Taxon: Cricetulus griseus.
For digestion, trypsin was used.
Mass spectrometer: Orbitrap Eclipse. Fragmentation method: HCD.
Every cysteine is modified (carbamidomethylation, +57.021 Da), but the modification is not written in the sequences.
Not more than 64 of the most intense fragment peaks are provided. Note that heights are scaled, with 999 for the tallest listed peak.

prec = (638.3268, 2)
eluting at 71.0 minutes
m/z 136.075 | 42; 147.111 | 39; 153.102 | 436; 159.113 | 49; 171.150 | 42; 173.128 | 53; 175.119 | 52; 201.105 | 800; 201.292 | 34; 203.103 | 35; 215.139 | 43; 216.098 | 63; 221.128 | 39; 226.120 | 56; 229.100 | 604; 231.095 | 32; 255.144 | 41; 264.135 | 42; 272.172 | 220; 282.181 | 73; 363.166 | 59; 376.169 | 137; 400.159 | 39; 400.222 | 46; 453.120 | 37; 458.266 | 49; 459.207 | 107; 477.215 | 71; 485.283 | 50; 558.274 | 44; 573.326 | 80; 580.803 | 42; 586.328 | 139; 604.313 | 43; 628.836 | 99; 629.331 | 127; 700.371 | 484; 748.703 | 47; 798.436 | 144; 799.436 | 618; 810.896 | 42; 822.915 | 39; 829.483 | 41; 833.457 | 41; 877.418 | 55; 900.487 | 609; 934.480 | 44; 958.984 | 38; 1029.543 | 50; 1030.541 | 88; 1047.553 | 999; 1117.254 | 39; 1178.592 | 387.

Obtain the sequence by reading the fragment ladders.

With a charge of 2+, the precursor at m/z 638.3268 amounts to 1274.639 Da as a neutral molecule.

The y ladder begins at 19.018 (water plus a proton) and is read from the C-terminus:
y1 175.119: +156.101 = R
y2 272.172: +97.053 = P
y4 485.283: +213.111 = a gap that could be G + R, or N + V
y5 586.328: +101.045 = T
y6 700.371: +114.043 = N
y7 799.436: +99.065 = V
y8 900.487: +101.051 = T
y9 1047.553: +147.066 = F
y10 1178.592: +131.039 = M
Gap from the last y ion to MH+: 97.05 = P

With a proton (1.007) as the starting point, the b ladder from the N-terminus reads:
b2 229.100: +228.093 = a gap that could be D + L/I, or E + V, or M + P, or N + N
b3 376.169: +147.069 = F
b4 477.215: +101.046 = T

The steps fix PMFTVNT{213.111}PR, where a mass stands for residues that they leave open.

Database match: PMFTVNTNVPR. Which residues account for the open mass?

NV accounts for the 213.111 gap (calc. 213.111).
Whole peptide: calculated 1274.644 Da, measured 1274.639.

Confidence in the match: almost certain, 99%
Interpreted peaks:
mz,ion
175.119,y1
272.172,y2
485.283,y4
586.328,y5
700.371,y6
799.436,y7
400.222,y7++
900.487,y8
1047.553,y9
1178.592,y10
229.100,b2
376.169,b3
477.215,b4
255.144,y2-NH3
1029.543,y9-H2O
1030.541,y9-NH3
580.803,y10-H2O++
459.207,b4-H2O
558.274,b5-H2O
201.105,a2
629.331,prec-H2O++
216.098,int NT